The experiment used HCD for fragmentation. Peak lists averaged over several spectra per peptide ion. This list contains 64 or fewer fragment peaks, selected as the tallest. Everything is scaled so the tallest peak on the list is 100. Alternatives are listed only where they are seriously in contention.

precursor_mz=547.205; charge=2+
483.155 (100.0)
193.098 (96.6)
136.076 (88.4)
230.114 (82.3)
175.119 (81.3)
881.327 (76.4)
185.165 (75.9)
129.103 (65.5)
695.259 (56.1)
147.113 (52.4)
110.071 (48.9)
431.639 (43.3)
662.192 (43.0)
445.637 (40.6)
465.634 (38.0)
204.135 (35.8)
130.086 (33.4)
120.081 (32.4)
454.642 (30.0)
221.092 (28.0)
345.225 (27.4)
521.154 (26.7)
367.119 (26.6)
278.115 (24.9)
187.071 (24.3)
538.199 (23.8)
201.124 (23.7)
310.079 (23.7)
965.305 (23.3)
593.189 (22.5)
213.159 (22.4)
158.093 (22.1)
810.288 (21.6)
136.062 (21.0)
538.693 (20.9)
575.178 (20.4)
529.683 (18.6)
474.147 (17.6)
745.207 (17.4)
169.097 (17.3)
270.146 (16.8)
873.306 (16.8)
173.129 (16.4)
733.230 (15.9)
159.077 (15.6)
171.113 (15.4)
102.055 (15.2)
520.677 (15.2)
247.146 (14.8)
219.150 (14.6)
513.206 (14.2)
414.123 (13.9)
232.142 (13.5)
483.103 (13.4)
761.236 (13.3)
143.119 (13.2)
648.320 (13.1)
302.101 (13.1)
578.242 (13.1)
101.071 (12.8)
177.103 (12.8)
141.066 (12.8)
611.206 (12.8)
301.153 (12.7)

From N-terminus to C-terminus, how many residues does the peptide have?
The peptide is 11 residues long.

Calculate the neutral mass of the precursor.
Mass (neutral) 1092.395 Da, computed as (m/z − 1.00728) × 2.

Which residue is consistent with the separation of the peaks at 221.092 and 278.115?
The two peaks differ by 57.023; this matches glycine (G), residue mass 57.021.

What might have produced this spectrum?
GYGMGDAAEGK with a potassium ion in place of a proton (+37.956 Da); the site is not settled
Probability correct: 99%

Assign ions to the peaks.
102.06 = Imm-E, 129.10 = y1-H2O, 130.09 = y1-NH3, 136.08 = Imm-Y, 147.11 = y1, 193.10 = a2, 204.14 = y2, 221.09 = b2, 278.12 = b3, 538.20 = precursor-H2O 2+, 538.69 = precursor-NH3 2+, 611.21 = y6-NH3, 733.23 = a8, 761.24 = b8

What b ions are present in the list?
b2, b3 and b8.

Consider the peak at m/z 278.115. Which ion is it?
What appears at m/z 278.115 is b3, namely the first 3 residues (GYG), charge 1+.

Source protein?
Pyruvate dehydrogenase E1 component (aceE, P0AFG8), residues 394 to 404.